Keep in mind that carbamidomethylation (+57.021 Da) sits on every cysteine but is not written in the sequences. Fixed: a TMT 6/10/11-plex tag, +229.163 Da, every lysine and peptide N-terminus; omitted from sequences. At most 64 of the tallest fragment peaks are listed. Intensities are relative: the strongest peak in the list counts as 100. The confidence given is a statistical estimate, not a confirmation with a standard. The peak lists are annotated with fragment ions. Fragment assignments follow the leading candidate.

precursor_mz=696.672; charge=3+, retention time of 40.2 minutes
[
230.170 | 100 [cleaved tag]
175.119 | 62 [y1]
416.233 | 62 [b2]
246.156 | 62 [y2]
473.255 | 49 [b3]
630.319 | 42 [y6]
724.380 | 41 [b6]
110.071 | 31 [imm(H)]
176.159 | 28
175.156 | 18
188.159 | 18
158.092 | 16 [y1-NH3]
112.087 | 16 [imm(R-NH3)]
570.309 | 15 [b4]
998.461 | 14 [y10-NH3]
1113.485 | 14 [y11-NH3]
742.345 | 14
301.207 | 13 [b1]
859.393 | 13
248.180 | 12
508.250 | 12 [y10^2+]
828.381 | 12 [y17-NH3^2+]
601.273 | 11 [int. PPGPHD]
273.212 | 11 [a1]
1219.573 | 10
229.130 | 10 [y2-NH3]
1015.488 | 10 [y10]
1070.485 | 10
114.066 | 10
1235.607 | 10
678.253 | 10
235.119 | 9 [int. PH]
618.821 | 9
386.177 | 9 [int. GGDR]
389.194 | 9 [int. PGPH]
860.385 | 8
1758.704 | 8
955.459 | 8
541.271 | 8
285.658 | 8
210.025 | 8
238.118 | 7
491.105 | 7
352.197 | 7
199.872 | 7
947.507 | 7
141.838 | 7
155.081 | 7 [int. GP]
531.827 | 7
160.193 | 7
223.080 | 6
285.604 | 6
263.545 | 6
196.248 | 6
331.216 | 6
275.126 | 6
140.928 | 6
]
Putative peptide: ADGPPGPHDGGDRPSAEAR
Confidence: 99%
Also possible: none found
Modified residues: only the fixed ones; Formula: C83[13C]4H135N28[15N]O31; Calculated monoisotopic mass: 2086.9983 Da; Intensity explained: 67%; Protein: TBC1 domain family member 10B (TBC1D10B, Q4KMP7); Residues: 785-803; Organism: Homo sapiens; Precursor neutral mass: 2086.994 Da; Order not fixed by the main ion series: P5-G6, P7-D9, G10-R13, P14-E17

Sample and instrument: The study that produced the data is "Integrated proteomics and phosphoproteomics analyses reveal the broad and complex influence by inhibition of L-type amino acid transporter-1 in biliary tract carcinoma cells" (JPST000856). The sample was prepared from Homo sapiens. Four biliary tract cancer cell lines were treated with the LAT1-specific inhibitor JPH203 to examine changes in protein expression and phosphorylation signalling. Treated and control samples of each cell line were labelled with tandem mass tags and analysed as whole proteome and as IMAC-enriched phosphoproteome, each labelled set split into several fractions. Sample details: strain: KKU-213; material: biliary tract cancer cells; extract: whole proteome. The digesting enzyme was trypsin. Instrument: Q Exactive.